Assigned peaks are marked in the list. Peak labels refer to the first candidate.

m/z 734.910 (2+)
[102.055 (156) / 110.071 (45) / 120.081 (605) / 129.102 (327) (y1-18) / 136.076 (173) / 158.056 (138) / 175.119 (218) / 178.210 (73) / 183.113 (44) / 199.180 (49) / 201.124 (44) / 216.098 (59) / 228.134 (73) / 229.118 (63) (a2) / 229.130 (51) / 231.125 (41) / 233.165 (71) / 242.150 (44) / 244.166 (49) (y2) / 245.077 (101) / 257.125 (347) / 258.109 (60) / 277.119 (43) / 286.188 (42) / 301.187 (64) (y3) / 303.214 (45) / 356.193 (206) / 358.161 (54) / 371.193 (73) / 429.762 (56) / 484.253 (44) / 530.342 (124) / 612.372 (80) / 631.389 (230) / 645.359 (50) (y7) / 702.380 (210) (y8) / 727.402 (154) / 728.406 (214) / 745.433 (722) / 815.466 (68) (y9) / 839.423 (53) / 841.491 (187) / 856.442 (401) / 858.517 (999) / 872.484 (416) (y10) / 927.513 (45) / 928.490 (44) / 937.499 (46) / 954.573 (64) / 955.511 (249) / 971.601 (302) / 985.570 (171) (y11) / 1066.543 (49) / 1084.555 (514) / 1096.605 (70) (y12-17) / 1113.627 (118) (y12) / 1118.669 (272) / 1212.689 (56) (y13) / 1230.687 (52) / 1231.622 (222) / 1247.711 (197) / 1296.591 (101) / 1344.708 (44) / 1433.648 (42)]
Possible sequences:
- (+42.01)-N(+0.98)VVQIGIGGSSLGPK, 0.90
Mods: acetylation on the N-terminus and deamidation on N1
Elemental formula: C64H109N17O22
Calculated monoisotopic mass: 1467.7933 Da
Share of listed intensity explained: 17%
Stretches of unproven order: N1-V2, G9-L12, P14-K15

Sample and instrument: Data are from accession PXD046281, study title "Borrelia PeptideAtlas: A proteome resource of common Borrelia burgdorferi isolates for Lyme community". Organism of origin: Borreliella burgdorferi. Conditions of this sample: run type: fraction series; strain: B31-5A4; extract: total proteome, high pH reversed-phase fractionation; fraction: fraction 8.